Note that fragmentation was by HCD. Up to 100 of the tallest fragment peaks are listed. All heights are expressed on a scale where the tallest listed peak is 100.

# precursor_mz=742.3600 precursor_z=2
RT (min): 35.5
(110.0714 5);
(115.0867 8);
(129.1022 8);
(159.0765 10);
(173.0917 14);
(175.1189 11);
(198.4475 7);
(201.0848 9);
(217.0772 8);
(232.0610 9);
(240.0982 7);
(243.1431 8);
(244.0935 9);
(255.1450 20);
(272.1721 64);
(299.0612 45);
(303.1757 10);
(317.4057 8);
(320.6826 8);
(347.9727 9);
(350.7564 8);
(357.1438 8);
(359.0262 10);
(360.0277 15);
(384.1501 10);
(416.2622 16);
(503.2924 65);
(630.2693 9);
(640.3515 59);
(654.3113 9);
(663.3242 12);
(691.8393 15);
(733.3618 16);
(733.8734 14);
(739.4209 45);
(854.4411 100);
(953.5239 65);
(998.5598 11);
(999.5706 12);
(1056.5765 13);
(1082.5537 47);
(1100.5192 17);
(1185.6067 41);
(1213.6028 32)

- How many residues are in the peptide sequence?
  It has 15 residues.

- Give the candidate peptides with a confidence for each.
  TGGGEEVDVHSLGAR (0.99)

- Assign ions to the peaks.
  110.0714 H immonium, 159.0765 b2, 175.1189 y1, 244.0935 internal GGE, 303.1757 y3, 384.1501 b5-H2O, 416.2622 y4, 503.2924 y5, 630.2693 b7, 640.3515 y6, 654.3113 y13-H2O 2+, 663.3242 y13 2+, 691.8393 y14 2+, 733.3618 prec-H2O 2+, 739.4209 y7, 854.4411 y8, 953.5239 y9, 1082.5537 y10

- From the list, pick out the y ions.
  y1, y3, y4, y5, y6, y7, y8, y9, y10, y13 and y14.

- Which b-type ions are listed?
  b2 and b7.

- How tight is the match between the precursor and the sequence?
  The calculated value is m/z 742.3604, and the resulting error is -0.6 ppm.